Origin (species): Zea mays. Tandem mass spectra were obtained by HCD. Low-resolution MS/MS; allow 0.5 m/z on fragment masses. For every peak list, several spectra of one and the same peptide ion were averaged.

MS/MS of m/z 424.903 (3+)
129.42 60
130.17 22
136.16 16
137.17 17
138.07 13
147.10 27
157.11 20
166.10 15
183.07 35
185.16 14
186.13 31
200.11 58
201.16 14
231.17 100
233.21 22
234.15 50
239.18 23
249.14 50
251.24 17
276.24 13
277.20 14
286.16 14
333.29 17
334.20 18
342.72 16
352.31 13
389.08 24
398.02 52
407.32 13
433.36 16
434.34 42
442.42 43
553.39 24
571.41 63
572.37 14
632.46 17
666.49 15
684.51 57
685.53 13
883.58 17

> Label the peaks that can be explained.
231.17 -> b4²⁺, 571.41 -> y5, 684.51 -> y6, 234.15 -> y2, 249.14 -> a2, 442.42 -> y8²⁺, 434.34 -> y4, 147.10 -> y1, 553.39 -> y5-H2O, 130.17 -> y1-NH3, 333.29 -> y3, 883.58 -> y8, 433.36 -> a4 or y8-H2O²⁺, 342.72 -> y6²⁺ or b6-H2O²⁺, 666.49 -> y6-H2O, 277.20 -> b2, 286.16 -> y5²⁺ or b5-H2O²⁺, 685.53 -> y6 isotope

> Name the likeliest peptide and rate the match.
EFIAQIHTVSK, probability 99%